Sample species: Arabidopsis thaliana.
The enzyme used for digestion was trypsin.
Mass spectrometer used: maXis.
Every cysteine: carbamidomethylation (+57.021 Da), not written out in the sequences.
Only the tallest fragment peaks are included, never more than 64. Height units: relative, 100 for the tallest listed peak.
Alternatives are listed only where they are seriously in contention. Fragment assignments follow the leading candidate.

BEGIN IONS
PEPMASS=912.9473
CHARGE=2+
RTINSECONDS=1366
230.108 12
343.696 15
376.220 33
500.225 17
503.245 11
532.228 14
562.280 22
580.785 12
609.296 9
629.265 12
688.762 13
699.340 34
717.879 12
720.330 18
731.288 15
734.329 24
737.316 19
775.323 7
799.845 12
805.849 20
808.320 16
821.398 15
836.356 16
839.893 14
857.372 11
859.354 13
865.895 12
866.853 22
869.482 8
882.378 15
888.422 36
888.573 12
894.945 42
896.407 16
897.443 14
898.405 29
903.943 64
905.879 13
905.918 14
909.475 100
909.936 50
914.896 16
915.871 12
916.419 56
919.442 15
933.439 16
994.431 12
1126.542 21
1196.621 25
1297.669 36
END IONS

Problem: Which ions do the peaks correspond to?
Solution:
376.220: y4
562.280: y6 +GE
699.340: y7 +H
909.475: y9 +PI
1196.621: y12 +SSL
1297.669: y13 +T
629.265: b5
916.419: b8 +SSL
1126.542: b10 +PI
839.893: b16^2
898.405: b8-H2O
888.422: a8
903.943: parent-H2O^2

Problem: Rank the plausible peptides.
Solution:
#1 FNEHTSSLPIHGEASAK 99%

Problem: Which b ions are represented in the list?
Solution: b5, b8, b10 and b16.

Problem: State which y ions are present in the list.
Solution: y4, y6, y7, y9, y12 and y13.